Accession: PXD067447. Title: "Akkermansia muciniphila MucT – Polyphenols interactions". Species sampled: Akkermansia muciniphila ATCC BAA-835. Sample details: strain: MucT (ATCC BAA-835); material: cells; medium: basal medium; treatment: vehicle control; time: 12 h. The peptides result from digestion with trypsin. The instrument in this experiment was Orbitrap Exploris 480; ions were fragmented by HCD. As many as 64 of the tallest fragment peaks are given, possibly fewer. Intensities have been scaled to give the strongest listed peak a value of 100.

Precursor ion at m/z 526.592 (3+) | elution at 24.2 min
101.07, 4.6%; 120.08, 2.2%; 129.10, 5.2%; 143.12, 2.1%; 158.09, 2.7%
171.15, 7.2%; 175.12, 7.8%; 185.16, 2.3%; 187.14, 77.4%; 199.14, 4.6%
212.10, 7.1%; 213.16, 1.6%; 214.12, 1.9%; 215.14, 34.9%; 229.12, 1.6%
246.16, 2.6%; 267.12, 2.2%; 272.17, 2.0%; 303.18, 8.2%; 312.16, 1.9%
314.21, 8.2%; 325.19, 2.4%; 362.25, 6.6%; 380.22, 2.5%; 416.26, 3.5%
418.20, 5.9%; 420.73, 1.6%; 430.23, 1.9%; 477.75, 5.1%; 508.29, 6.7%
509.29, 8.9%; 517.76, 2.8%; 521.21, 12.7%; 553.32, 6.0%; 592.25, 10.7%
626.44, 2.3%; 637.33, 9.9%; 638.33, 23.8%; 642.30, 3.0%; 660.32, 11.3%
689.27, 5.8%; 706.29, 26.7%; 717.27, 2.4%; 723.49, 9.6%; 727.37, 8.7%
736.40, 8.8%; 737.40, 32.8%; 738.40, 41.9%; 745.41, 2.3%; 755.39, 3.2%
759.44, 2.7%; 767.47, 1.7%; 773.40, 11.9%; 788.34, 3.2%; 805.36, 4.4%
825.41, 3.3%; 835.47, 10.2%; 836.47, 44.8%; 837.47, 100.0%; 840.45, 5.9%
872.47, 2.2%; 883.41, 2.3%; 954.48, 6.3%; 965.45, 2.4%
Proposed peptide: SKDVTEIVNACDAGR
Assignment confidence: confident
Modified residues: none | Calculated mass: 1576.7515 Da | Intensity explained: 19% | Protein's organism: Akkermansia muciniphila | Measured neutral mass: 1576.754 Da
Peak annotations: 706.29 -> y7+ | 521.21 -> y5+ | 773.40 -> b7+ | 660.32 -> b6+ | 592.25 -> y6+ | 303.18 -> y3+ | 175.12 -> y1+ | 418.20 -> y4+ | 689.27 -> y7-NH3+ | 805.36 -> y8+ | 755.39 -> b7-H2O+ | 788.34 -> y8-NH3+ | 642.30 -> b6-H2O+ | 158.09 -> y1-NH3+ | 745.41 -> a7+ | 872.47 -> b8+ | 430.23 -> b4+
Looks chimeric with: TIVVEYVAR (2+), giving 215.14 -> b2+ | 246.16 -> y2+ | 314.21 -> b3+ | 508.29 -> y4+ | 637.33 -> y5+ | 736.40 -> y6+ | 835.47 -> y7+